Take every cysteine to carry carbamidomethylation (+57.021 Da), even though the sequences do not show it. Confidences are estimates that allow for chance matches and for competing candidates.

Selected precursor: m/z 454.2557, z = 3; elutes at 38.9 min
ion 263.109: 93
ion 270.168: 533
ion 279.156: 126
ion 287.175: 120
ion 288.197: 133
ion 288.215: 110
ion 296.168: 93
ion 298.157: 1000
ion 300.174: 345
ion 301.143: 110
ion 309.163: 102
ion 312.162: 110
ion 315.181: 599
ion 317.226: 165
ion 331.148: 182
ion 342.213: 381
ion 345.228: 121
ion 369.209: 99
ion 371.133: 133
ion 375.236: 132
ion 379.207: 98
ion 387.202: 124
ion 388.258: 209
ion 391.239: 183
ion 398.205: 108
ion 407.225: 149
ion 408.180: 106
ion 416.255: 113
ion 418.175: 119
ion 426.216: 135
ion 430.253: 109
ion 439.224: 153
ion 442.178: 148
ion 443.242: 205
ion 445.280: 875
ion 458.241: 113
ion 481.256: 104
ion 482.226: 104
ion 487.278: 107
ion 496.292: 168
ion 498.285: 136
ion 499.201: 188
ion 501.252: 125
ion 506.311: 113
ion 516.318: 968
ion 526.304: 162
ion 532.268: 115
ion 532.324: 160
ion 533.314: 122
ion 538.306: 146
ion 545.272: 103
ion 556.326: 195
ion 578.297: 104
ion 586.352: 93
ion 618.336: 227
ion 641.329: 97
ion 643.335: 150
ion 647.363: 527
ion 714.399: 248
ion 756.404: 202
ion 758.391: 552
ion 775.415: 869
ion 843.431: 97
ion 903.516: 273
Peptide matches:
1) ASIWKQMAGAGIK [99%]
Modified residues: none
Elemental formula: C61H101N17O16S
Calculated monoisotopic mass: 1359.7333 Da
Mass error: +8.8 ppm
Share of listed intensity explained: 37%
Protein match: 5-methyltetrahydropteroyltriglutamate--homocysteine S-methyltransferase (LOC123397666, A0A8I6XN02)
Residues: 43-55
Species: Hordeum vulgare
Order not shown by the fragments: A1-W4, A10-K13
Fragment annotation:
int. QMA	331.148
y4	388.258
int. WKQ	443.242
y5	445.280
b4	458.241
y6	516.318
int. IWKQ	556.326
y7	647.363
b6	714.399
y8-NH3	758.391
y8	775.415
y9	903.516

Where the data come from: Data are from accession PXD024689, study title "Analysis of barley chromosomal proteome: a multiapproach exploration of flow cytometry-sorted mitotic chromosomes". This one is from Hordeum vulgare. Experimental condition: strain: Morex. Digestion protease: trypsin. The peptides were measured on maXis.